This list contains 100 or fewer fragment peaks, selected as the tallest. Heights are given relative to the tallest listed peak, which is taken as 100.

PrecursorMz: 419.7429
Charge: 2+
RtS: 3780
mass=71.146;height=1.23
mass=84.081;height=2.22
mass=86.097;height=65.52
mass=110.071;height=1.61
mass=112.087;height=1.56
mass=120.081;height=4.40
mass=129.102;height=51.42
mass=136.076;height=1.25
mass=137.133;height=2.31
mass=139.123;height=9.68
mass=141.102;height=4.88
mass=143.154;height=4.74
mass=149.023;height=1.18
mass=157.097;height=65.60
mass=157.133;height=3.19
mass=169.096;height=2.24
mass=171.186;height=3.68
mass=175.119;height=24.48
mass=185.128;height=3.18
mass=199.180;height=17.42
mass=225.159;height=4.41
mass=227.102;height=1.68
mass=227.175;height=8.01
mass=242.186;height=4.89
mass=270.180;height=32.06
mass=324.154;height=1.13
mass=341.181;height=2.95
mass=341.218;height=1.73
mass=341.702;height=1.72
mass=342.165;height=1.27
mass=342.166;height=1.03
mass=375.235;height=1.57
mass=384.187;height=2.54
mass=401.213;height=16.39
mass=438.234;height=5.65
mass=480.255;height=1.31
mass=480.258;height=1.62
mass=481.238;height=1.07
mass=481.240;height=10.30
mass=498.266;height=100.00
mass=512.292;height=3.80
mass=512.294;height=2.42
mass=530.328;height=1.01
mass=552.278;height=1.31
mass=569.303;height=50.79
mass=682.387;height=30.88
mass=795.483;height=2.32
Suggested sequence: [Carbamyl]-IIAPPER
Confidence: high, 90%
Alternatives: none
Mods: carbamylation on the N-terminus; Formula: C37H63N11O11; Matched intensity: 84%; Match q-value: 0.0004; Observed mass: 837.471 Da
Fragment ions: 86.097 -> immonium L/I, 112.087 -> immonium R-NH3, 129.102 -> a1, 141.102 -> AP-CO internal, 157.097 -> b1, 157.133 -> IA-CO internal, 169.096 -> AP internal, 175.119 -> y1, 185.128 -> IA internal, 227.102 -> PE internal, 242.186 -> a2, 270.180 -> b2, 324.154 -> PPE internal, 341.218 -> b3, 384.187 -> y3-NH3, 401.213 -> y3, 480.258 -> y4-H2O, 481.240 -> y4-NH3, 498.266 -> y4, 552.278 -> y5-NH3, 569.303 -> y5, 682.387 -> y6

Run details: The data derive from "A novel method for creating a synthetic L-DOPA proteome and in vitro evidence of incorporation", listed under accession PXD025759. The biological material was derived from Homo sapiens. Recorded for this sample: strain: SH-SY5Y; material: cell lysate tryptic digest (pooled, untreated cells); treatment: tyrosinase conversion; dose: tyrosinase:peptide 1:1. Enzymatic digestion was performed using trypsin. Spectra from Q Exactive.